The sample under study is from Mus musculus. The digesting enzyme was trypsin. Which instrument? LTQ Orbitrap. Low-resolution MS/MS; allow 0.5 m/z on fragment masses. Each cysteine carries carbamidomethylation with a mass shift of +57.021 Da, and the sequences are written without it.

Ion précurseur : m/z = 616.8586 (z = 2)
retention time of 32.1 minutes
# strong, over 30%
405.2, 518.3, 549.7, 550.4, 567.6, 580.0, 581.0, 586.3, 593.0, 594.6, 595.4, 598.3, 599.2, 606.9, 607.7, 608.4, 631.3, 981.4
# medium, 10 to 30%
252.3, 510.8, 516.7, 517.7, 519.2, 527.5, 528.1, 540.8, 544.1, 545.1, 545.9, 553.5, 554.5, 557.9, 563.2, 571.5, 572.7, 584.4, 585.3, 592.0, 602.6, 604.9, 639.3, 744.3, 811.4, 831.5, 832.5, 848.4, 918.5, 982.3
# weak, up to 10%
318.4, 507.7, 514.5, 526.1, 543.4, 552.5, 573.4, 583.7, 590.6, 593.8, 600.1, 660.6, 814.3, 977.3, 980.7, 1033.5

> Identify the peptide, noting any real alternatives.
VTNSSIIISHR(+6)
Match confidence: secure, 99%
Alternatives: none

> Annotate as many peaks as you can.
405.2: y(3)
518.3: y(4)
567.6: y(10)^2
584.4: b(6)-H2O
585.3: b(6)-NH3
607.7: precursor-H2O^2
631.3: y(5)
811.4: b(8)-NH3
831.5: y(7)
832.5: y(7) 13C
918.5: y(8)

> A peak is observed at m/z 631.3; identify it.
m/z 631.3 represents y(5), namely the last 5 residues (IISHR), charge 1+.

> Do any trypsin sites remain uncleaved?
Count: 0.

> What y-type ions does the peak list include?
y3, y4, y5, y7, y8 and y10.